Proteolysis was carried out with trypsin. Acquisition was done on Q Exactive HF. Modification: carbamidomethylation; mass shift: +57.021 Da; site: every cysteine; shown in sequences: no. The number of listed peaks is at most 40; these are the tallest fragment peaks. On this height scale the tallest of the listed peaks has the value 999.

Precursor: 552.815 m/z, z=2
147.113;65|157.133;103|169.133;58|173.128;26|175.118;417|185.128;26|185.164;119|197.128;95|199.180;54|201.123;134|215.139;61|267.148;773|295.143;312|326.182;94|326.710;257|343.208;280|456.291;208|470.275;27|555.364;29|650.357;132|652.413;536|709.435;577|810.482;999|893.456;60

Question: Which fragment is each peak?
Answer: {"int PV-CO": 169.133, "y1": 175.118, "int PV": 197.128, "a2": 267.148, "b2": 295.143, "y3-NH3": 326.182, "y6++": 326.710, "y3": 343.208, "y4": 456.291, "y9-H2O++": 470.275, "y5": 555.364, "y6": 652.413, "y7": 709.435, "y8": 810.482}

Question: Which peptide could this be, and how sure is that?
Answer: FFTGPVLPAR, 0.99

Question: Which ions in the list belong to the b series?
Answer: b2.

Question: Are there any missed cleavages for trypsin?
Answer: It has none.